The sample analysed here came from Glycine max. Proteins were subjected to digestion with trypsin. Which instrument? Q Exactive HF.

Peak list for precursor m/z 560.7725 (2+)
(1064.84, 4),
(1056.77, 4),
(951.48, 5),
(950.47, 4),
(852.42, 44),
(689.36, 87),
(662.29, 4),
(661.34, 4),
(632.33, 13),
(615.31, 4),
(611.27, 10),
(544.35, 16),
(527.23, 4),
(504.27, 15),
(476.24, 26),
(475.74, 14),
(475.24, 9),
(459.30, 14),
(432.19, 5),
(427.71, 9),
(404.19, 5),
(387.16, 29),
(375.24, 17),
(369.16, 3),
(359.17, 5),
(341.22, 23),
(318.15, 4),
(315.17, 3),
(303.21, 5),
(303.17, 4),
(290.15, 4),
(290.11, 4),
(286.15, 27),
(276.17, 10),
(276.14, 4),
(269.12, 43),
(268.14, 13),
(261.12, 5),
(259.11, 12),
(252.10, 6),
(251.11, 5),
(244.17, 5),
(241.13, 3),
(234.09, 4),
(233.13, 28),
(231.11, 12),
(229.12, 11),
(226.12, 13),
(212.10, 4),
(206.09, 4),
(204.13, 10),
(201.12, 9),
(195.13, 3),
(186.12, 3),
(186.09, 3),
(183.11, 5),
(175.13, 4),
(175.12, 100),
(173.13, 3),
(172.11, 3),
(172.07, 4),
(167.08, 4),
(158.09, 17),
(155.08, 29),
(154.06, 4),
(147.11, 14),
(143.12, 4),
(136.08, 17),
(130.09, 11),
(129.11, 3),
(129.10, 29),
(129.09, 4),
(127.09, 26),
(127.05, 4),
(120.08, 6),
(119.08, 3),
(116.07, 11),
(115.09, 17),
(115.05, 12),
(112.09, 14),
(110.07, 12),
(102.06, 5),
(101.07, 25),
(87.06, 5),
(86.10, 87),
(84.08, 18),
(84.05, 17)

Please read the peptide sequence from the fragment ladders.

The precursor is at m/z 560.7725, its charge is 2+, and its neutral mass is 1119.530 Da.

From the C-terminus, the y series, with water plus one proton (19.018) as its origin:
y1 175.12: +156.10 = R
y2 276.17: +101.05 = T
y3 375.24: +99.07 = V
y4 504.27: +129.03 = E
y5 632.33: +128.06 = Q
y6 689.36: +57.03 = G
y7 852.42: +163.06 = Y
Step from the last y ion to MH+: 268.12 = a gap that could be H + M

The b series is read from the N-terminus and starts from a proton (1.007):
b(n) 115.05: +114.04 = a gap consistent with N, or G + G
b(n) 172.07: +57.02 = G
b(n) 269.12: +97.05 = P
b(n) 432.19: +163.07 = Y

Sequence with mass gaps: {114.04}GPYGQEVTR.

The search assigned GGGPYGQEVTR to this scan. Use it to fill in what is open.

- GG: calculated 114.043, observed 114.04
The peptide's calculated mass is 1119.531 Da.

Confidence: almost certain
Peak assignments: 84.05 imm E-H2O; 87.06 a2+; 101.07 imm Q; 102.06 imm E; 112.09 imm R-NH3; 115.05 b2+; 129.11 imm R; 136.08 imm Y; 154.06 b3-H2O+; 158.09 y1-NH3+; 172.07 b3+; 175.12 y1+; 212.10 int GGP; 241.13 a4+; 251.11 b4-H2O+; 269.12 b4+; 276.17 y2+; 375.24 y3+; 404.19 a5+; 432.19 b5+; 475.24 y8++; 504.27 y4+; 615.31 y5-NH3+; 632.33 y5+; 689.36 y6+; 852.42 y7+